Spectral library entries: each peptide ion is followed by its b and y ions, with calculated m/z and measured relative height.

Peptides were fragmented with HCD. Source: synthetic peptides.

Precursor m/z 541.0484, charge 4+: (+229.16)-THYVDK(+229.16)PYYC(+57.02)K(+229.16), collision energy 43
234.6420 / 14 b2 2+
316.1737 / 12 b3 2+
331.2179 / 22 b1
365.7079 / 2 b4 2+
376.2757 / 36 y1
401.5693 / 9 b6 3+
423.2214 / 17 b5 2+
468.2768 / 100 b2
536.3064 / 34 y2
601.8503 / 11 b6 2+
631.3401 / 16 b3
658.8755 / 19 y6 2+
699.3697 / 23 y3
716.3890 / 3 y7 2+
730.4086 / 3 b4
765.9232 / 4 y8 2+
845.4355 / 11 b5
862.4330 / 10 y4
959.4858 / 11 y5

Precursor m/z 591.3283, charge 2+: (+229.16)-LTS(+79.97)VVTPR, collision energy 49
175.1190 / 100 y1
272.1717 / 61 y2
343.2543 / 50 b1
373.2194 / 14 y3
444.3019 / 15 b2
472.2878 / 10 y4
571.3562 / 9 y5

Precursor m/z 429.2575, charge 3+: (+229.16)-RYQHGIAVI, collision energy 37
132.1019 / 15 y1
231.1703 / 3 y2
339.2003 / 2 b3 2+
407.7297 / 10 b4 2+
436.2404 / 100 b5 2+
492.7825 / 60 b6 2+
528.3010 / 35 b7 2+
677.3932 / 1 b3
871.4736 / 3 b5

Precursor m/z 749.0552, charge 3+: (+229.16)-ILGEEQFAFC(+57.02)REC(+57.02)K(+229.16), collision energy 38
343.2543 / 100 b1
376.2757 / 46 y1
411.2287 / 4 y4 2+
456.3383 / 45 b2
513.3598 / 16 b3
536.3064 / 35 y2
564.7782 / 4 y6 2+
600.2968 / 7 y7 2+
642.4024 / 41 b4
665.3490 / 32 y3
673.8310 / 5 y8 2+
737.8603 / 23 y9 2+
771.4450 / 37 b5
790.9083 / 7 b11 2+
802.3816 / 17 y10 2+
866.9028 / 9 y11 2+
895.4136 / 33 y12 2+
899.5035 / 40 b6
951.9556 / 57 y13 2+
981.4807 / 5 y5
1117.6091 / 12 b8
1128.5492 / 6 y6
1199.5863 / 6 y7
1264.6775 / 4 b9

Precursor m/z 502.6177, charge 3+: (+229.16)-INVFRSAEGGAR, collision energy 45
175.1190 / 67 y1
246.1561 / 3 y2
303.1775 / 11 y3
343.2543 / 33 b1
360.1990 / 58 y4
402.2096 / 1 y8 2+
430.2712 / 5 b5 2+
457.2972 / 100 b2
473.7872 / 2 b6 2+
475.7438 / 3 y9 2+
489.2416 / 20 y5
509.3058 / 5 b7 2+
525.2780 / 3 y10 2+
556.3656 / 50 b3
560.2787 / 18 y6
573.8271 / 9 b8 2+
582.2994 / 9 y11 2+
602.3378 / 9 b9 2+
630.8485 / 13 b10 2+
647.3107 / 47 y7
666.3671 / 5 b11 2+
703.4340 / 10 b4

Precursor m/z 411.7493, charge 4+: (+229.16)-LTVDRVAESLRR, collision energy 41
166.1137 / 2 y2 2+
175.1190 / 100 y1
266.1717 / 45 y4 2+
329.5333 / 25 y8 3+
330.6930 / 5 y5 2+
331.2201 / 3 y2
343.2543 / 62 b1
366.2116 / 27 y6 2+
367.8756 / 1 y9 3+
400.8984 / 2 y10 3+
407.7528 / 41 b5 2+
415.7458 / 35 y7 2+
434.5810 / 9 y11 3+
444.3041 / 71 y3
457.2870 / 10 b6 2+
490.6261 / 3 b11 3+
492.8056 / 15 b7 2+
493.7963 / 5 y8 2+
531.3362 / 5 y4
551.3098 / 3 y9 2+
557.3269 / 16 b8 2+
600.8440 / 7 y10 2+
651.3679 / 8 y11 2+
657.3849 / 5 b10 2+
658.3973 / 21 b4
660.3787 / 3 y5
731.4158 / 3 y6

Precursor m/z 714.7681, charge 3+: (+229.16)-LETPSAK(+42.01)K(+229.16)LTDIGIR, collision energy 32
175.1190 / 14 y1
343.2543 / 7 b1
345.2245 / 3 y3
458.3085 / 71 y4
472.2969 / 11 b2
572.8662 / 3 y8 2+
573.3355 / 11 y5
657.9189 / 2 y9 2+
674.3832 / 2 y6
678.4186 / 10 b8 2+
693.4375 / 3 y10 2+
734.9606 / 9 b9 2+
757.4293 / 2 b5
785.4799 / 15 y12 2+
787.4672 / 2 y7
828.4664 / 2 b6
836.0038 / 9 y13 2+
842.9979 / 100 b11 2+
899.5400 / 5 b12 2+
900.5250 / 8 y14 2+
928.0507 / 10 b13 2+
984.5927 / 8 b14 2+

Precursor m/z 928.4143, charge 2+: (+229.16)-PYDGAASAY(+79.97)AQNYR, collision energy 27
175.1190 / 11 y1
338.1823 / 7 y2
452.2252 / 5 y3
490.2863 / 6 b2
605.3132 / 100 b3
662.3347 / 5 b4
733.3718 / 13 b5
804.4089 / 15 b6
891.4410 / 8 b7
894.3506 / 5 y6
962.4781 / 6 b8
965.3877 / 5 y7
1052.4197 / 12 y8
1123.4568 / 7 y9
1194.4939 / 4 y10
1205.5077 / 5 b9
1251.5154 / 67 y11
1366.5424 / 5 y12
1404.6034 / 4 b11
1681.7097 / 5 b13

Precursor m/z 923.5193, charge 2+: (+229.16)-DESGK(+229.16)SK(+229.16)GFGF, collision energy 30
345.1971 / 26 b1
474.2397 / 16 b2
488.2792 / 2 b5 2+
531.7952 / 2 b6 2+
561.2718 / 7 b3
614.8763 / 3 y7 2+
618.2932 / 2 b4
643.3871 / 5 y8 2+
686.9031 / 20 y9 2+
710.4242 / 36 b7 2+
738.9349 / 19 b8 2+
751.4244 / 100 y10 2+
784.4555 / 8 y5
812.4691 / 43 b9 2+
840.9799 / 30 b10 2+
871.4875 / 13 y6
975.5511 / 9 b5
1228.7454 / 1 y7
1285.7668 / 4 y8
1372.7990 / 8 y9
1501.8416 / 7 y10

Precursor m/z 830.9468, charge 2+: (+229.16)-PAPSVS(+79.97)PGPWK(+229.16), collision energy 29
376.2757 / 35 y1
398.2601 / 64 b2
582.3448 / 7 b4
659.4078 / 18 y3
681.4133 / 10 b5
716.4293 / 10 y4
813.4821 / 100 y5
1263.6337 / 6 y9

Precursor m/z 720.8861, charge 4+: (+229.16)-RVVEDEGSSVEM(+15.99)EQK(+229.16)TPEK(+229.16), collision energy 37
193.6393 / 1 b1 2+
243.1735 / 3 b2 2+
292.7077 / 3 b3 2+
301.6892 / 8 y3 2+
357.2290 / 11 b4 2+
376.2757 / 24 y1
386.2713 / 4 b1
414.7425 / 100 b5 2+
479.2638 / 16 b6 2+
505.3183 / 7 y2
507.7745 / 13 b7 2+
530.8420 / 18 y5 2+
551.2905 / 21 b8 2+
602.3711 / 78 y3
644.3408 / 17 b10 2+
659.3926 / 25 y7 2+
703.4188 / 28 y4
708.8621 / 42 b11 2+
713.4507 / 4 b4
726.7086 / 7 b15 3+
732.9103 / 8 y8 2+
797.4316 / 13 y9 2+
828.4777 / 13 b5
846.9658 / 7 y10 2+
890.4818 / 4 y11 2+
933.9978 / 3 y12 2+
957.5203 / 7 b6
1014.5417 / 5 b7
1027.0298 / 5 y14 2+
1084.5433 / 4 y15 2+
1101.5737 / 4 b8
1188.6058 / 11 b9
1253.1307 / 4 b18 2+
1287.6742 / 5 b10
1416.7168 / 5 b11

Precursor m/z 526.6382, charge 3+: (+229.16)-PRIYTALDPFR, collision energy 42
175.1190 / 39 y1
210.1237 / 2 y3 2+
242.1657 / 12 b2 2+
298.7077 / 1 b3 2+
322.1874 / 3 y2
380.2394 / 3 b4 2+
419.2401 / 100 y3
430.7632 / 9 b5 2+
466.2818 / 23 b6 2+
483.3241 / 1 b2
522.8238 / 8 b7 2+
534.2671 / 3 y4
580.3373 / 42 b8 2+
647.3511 / 2 y5
718.3882 / 3 y6
819.4359 / 3 y7
860.5192 / 3 b5
931.5563 / 6 b6
982.4993 / 1 y8
1159.6672 / 2 b8